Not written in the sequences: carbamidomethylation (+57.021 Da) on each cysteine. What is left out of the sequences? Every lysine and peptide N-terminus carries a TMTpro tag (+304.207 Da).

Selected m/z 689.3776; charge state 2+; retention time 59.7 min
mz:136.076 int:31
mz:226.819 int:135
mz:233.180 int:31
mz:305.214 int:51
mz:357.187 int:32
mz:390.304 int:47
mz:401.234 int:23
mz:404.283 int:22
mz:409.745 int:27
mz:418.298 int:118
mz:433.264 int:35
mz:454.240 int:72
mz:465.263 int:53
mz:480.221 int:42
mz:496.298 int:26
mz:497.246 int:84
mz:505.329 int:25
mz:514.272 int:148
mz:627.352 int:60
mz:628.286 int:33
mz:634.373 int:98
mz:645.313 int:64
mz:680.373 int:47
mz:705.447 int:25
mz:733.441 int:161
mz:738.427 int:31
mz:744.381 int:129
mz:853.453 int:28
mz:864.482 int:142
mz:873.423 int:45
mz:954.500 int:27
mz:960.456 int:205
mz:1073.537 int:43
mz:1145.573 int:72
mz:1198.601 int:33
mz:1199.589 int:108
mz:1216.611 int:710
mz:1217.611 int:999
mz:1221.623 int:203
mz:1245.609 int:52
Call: LSEVMPGAGGR
Chance of being right: 0.99
Other candidates: n/a
Elemental formula: C52[13C]7H101N15[15N]2O18S | Error: -0.0 ppm | Explained intensity: 33% | Bond coverage: 5 of 10 | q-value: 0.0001 | Observed mass: 1376.741 Da
What each peak is: y6 at 514.27; y7 +M at 645.31; y8 +V at 744.38; y9 +E at 873.42; y10 +S at 960.46; b1 +L at 418.30; b2 +S at 505.33; b3 +E at 634.37; b4 +V at 733.44; b5 +M at 864.48; y6-NH3 at 497.25; y7-NH3 at 628.29; a1 at 390.30; a4 at 705.45; prec-H2O(2+) at 680.37; whole tag at 305.21
Probably co-isolated: VM[Oxidation]IHQPLGGYQGQATDIEIHAR (4+), giving y4 at 496.30; y6 at 738.43; y7 at 853.45; y8 at 954.50

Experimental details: Proteins were digested with trypsin. Spectrometer: Orbitrap Fusion Lumos.